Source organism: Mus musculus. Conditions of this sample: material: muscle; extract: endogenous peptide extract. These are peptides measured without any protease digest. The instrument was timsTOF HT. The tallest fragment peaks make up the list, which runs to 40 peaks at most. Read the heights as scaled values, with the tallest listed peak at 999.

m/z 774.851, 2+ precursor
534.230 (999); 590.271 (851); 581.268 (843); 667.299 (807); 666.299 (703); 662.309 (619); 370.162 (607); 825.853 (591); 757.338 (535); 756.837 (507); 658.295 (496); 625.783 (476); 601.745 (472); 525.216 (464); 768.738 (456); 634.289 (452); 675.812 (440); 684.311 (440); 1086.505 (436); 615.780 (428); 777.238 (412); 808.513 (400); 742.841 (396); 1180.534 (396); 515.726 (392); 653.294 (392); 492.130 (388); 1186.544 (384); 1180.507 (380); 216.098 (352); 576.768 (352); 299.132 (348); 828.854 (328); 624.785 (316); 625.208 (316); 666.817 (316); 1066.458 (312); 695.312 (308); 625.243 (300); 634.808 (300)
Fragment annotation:
  370.162 y3 +STY
  1186.544 y10
  667.299 y11++ +M[+15.9949]
  216.098 b2 +SQ
  1066.458 b9
  590.271 b10++ +L
  684.311 b12++ +ST
  658.295 y11-H2O++
  525.216 b9-NH3++
  581.268 b10-H2O++
  624.785 b11-H2O++
Top candidate: SQM[+15.9949]TETRESLSTY (0.90)
Modified residues: oxidation on M3
Matched intensity: 31%
Protein's organism: Mus musculus
Observed mass: 1547.687 Da